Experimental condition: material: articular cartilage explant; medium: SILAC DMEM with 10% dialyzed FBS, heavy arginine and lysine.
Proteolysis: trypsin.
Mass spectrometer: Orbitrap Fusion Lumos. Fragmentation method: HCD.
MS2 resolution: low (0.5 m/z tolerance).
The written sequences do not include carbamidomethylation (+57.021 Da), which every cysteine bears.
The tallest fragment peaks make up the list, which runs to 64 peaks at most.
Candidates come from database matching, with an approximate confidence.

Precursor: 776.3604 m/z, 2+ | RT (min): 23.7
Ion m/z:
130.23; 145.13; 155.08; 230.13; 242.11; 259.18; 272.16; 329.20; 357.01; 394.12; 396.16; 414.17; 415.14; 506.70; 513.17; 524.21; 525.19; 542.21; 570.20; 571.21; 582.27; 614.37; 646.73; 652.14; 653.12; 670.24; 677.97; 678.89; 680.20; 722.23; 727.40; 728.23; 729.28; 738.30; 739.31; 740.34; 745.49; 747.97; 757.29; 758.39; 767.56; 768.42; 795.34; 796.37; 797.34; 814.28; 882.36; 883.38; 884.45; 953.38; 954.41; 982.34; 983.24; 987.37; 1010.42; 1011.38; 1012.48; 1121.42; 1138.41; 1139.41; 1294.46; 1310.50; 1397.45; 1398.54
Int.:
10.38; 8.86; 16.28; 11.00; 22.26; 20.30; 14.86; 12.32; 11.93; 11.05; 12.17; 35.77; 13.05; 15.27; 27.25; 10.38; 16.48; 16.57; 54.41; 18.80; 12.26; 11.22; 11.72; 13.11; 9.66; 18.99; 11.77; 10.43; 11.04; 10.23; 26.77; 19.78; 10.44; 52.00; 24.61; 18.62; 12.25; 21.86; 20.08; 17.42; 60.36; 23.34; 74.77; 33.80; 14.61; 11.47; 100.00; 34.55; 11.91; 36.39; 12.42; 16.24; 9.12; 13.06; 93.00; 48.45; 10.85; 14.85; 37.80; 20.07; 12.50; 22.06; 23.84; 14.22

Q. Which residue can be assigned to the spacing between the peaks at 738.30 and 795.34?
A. Between the peaks lies a gap of 57.04, matching glycine (G), for which the residue mass is 57.02.

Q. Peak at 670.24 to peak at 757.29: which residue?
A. A residue mass of 87.03, that of serine (S), matches the observed gap of 87.05.

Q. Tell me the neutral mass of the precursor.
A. Applying (m/z − 1.00728) × 2 yields 1550.706 Da.

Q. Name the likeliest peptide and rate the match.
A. GPSGDQGASGPAGPSGPR - 99%

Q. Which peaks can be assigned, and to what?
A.
882.36 → y(10)
1010.42 → y(12)
795.34 → y(9)
767.56 → parent-H2O^2
570.20 → y(6)
738.30 → y(8)
1011.38 → y(12) 13C
1138.41 → y(13)
953.38 → y(11)
414.17 → b(5)
883.38 → y(10) 13C
796.37 → y(9) 13C
513.17 → y(5)
739.31 → y(8) 13C
1397.45 → y(16)
242.11 → b(3)
1310.50 → y(15)
747.97 → y(17)^2
757.29 → b(9)
1139.41 → y(13) 13C
670.24 → b(8)
542.21 → b(6)
525.19 → b(6)-NH3
155.08 → b(2)
982.34 → b(12)
272.16 → y(2)
1121.42 → y(13)-NH3
1398.54 → y(16) 13C
652.14 → b(8)-H2O
415.14 → b(5) 13C
954.41 → y(11) 13C
329.20 → y(3)
582.27 → b(7)-NH3
396.16 → b(5)-H2O
814.28 → b(10)
524.21 → b(6)-H2O
983.24 → b(12) 13C

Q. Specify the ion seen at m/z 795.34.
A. m/z 795.34 represents y(9), namely the last 9 residues (GPAGPSGPR), charge 1+.